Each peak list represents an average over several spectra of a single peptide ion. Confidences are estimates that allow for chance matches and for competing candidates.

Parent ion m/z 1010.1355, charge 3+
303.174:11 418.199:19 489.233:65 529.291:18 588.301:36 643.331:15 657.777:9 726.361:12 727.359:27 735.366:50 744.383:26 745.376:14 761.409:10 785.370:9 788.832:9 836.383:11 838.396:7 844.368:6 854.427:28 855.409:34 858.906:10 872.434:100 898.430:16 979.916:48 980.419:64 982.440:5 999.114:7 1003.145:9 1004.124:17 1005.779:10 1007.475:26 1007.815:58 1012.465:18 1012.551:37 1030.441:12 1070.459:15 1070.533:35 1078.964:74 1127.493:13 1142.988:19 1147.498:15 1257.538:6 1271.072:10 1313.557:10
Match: VTSLQNTQPTPTNADFGEDNYFVADQR (confidence 99%)
Modifications: none
Theoretical neutral mass: 3027.3846 Da
Bond coverage: 15 of 26
Order taken from the database: V1-Q5, P11-F16, G17-E18, Q26-R27
Fragment annotation:
303.17	y2
418.20	y3
489.23	y4
529.29	b5
588.30	y5
643.33	b6
726.36	b7-H2O
735.37	y6
744.38	b7
745.38	b7 iso1
854.43	b8-H2O
855.41	b8-NH3
872.43	b8
898.43	y7
979.92	y17++
980.42	y17++ iso1
1004.12	prec-H2O+++
1012.47	y8
1030.44	y18++
1070.46	y19-NH3++
1070.53	b10
1078.96	y19++
1127.49	y9
1142.99	y20++
1313.56	y11

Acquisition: The sample was sourced from Zea mays. Fragmentation = CID.